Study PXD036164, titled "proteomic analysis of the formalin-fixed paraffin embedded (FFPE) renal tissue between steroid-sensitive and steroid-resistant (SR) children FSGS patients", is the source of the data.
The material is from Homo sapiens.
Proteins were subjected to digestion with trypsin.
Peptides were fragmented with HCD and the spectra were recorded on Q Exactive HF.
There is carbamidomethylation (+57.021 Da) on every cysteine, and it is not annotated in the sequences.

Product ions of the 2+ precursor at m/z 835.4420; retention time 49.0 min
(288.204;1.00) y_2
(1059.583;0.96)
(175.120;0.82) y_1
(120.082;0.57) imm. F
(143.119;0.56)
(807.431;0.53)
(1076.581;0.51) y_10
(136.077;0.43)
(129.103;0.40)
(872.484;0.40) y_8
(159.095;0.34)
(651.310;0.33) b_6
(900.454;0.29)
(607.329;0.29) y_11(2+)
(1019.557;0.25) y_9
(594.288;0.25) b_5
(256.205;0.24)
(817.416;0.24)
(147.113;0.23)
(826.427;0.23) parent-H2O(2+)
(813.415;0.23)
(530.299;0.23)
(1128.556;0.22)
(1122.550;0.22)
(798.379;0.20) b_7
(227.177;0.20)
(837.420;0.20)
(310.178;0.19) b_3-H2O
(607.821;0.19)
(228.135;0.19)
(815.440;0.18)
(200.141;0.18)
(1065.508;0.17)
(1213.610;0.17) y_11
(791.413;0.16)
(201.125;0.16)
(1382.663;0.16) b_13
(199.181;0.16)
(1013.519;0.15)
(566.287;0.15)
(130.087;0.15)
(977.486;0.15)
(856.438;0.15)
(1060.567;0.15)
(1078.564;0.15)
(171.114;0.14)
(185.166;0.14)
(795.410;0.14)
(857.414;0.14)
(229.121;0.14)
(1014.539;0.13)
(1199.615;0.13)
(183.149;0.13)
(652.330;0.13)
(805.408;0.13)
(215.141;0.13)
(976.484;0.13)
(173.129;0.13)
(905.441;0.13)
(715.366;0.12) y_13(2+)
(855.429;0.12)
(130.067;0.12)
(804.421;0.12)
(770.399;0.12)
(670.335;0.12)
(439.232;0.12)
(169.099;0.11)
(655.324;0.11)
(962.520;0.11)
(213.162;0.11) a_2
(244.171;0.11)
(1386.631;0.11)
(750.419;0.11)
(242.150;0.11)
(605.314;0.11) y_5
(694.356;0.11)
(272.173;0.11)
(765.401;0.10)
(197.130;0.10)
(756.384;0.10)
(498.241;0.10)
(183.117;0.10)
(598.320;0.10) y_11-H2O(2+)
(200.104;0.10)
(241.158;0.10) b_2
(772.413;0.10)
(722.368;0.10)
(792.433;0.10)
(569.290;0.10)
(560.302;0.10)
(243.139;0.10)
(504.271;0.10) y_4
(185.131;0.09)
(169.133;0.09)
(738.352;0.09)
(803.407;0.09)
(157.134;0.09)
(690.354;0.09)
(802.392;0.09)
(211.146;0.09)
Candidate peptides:
#1 [+27.9949]-VLSEHGFGPITTDIR (confidence 0.80)
Precursor neutral mass: 1668.869 Da